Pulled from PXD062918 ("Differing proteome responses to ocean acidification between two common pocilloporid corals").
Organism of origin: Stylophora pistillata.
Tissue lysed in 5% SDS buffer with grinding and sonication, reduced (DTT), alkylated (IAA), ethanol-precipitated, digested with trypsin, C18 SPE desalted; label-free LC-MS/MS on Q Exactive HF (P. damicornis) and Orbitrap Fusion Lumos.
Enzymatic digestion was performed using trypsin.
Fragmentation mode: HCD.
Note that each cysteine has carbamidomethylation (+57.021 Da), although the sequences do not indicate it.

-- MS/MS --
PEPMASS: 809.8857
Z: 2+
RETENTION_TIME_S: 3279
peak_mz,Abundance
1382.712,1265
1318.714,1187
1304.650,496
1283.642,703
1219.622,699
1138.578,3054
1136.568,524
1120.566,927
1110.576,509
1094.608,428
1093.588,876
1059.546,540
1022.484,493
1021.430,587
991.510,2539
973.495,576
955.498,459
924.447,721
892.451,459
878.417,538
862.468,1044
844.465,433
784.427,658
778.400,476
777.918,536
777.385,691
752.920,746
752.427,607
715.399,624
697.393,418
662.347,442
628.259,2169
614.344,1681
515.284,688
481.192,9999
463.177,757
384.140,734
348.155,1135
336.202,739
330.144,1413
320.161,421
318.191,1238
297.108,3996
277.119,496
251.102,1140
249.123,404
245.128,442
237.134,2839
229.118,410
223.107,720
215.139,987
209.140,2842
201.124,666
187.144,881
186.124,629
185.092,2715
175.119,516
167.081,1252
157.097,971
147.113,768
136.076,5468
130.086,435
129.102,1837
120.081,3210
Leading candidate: LTGKDVTFEFPSYD
ID confidence: 0.99
Also possible: none found
Calculated monoisotopic mass: 1617.7563 Da
Intensity explained: 64%
Backbone bonds with an ion: 8 of 13
Protein match: 40S ribosomal protein S7 (Rps7, A0A2B4SEW1)
Taxon: Stylophora pistillata
Identified fragments: y4 481.192; Imm-Y 136.076; y2 297.108; Imm-F 120.081; b10 1138.578; PS internal 185.092; b9 991.510; y5 628.259; PSY-H2O internal 330.144; PS-H2O internal 167.081; SY internal 251.102; PSY internal 348.155; b8 862.468; b2 215.139; PS-CO internal 157.097; b10-H2O 1120.566; a2 187.144; y3 384.140; SY-CO internal 223.107; b5 515.284; VT internal 201.124; GK internal 186.124; b7 715.399; b9-H2O 973.495; a10 1110.576; b12-H2O 1304.650; FE internal 277.119; FP internal 245.128; b8-H2O 844.465; b7-H2O 697.393; TF internal 249.123